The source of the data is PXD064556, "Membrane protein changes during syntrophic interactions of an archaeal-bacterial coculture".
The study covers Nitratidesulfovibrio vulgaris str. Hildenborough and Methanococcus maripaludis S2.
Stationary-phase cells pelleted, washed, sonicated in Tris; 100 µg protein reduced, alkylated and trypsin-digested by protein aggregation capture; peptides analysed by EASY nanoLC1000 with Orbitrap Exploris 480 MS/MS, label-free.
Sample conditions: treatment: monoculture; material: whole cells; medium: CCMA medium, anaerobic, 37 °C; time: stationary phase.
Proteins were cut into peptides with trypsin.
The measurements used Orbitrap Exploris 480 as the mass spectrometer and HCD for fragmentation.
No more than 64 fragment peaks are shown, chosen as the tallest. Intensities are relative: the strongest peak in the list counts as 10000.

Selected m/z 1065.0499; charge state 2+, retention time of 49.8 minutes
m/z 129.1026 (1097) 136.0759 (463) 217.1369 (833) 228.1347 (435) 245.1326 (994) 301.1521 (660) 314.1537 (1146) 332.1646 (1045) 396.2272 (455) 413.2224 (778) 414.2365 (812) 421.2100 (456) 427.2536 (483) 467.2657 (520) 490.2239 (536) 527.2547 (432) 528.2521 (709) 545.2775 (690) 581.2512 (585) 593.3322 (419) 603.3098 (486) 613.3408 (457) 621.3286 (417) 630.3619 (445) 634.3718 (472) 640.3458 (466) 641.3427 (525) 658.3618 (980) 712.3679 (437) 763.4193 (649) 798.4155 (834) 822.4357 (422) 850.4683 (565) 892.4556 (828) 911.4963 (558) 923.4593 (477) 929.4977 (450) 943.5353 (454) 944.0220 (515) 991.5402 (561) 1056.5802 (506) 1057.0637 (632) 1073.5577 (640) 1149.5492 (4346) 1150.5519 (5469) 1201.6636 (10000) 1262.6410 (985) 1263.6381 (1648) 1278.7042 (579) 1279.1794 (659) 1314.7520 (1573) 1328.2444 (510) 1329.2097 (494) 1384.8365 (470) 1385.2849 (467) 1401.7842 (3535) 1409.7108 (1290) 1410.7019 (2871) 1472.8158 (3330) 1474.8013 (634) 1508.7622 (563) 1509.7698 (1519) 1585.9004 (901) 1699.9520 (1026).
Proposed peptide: YGISSLVFLPETLQSSMEK
Estimated confidence: fairly high, 90%
Monoisotopic mass: 2128.0762 Da
Precursor mass error: +4.2 ppm
Protein's organism: Methanococcus maripaludis
Order not fixed by the main ion series: Y1-S4, S5-L6, P10-E11, T12-Q14, S15-K19
Fragment matches: {"y1-H2O": 129.1026, "Imm-Y": 136.0759, "b4": 421.2100, "b5-H2O": 490.2239, "y5": 581.2512, "a6": 593.3322, "b6-H2O": 603.3098, "b6": 621.3286, "y8": 923.4593, "y10": 1149.5492, "y10 iso1": 1150.5519, "y11": 1262.6410, "y12": 1409.7108, "y13": 1508.7622}
Probable second peptide in the scan: MLSVNLASLPIVEEMISRK, charge 2, m/z 1065.59; its peaks: b2 245.1326, b3 332.1646, b5 545.2775, y5 634.3718, b6 658.3618, y6 763.4193, y7 892.4556, y10 1201.6636, y11 1314.7520, y12 1401.7842, y13 1472.8158, y14 1585.9004, y15 1699.9520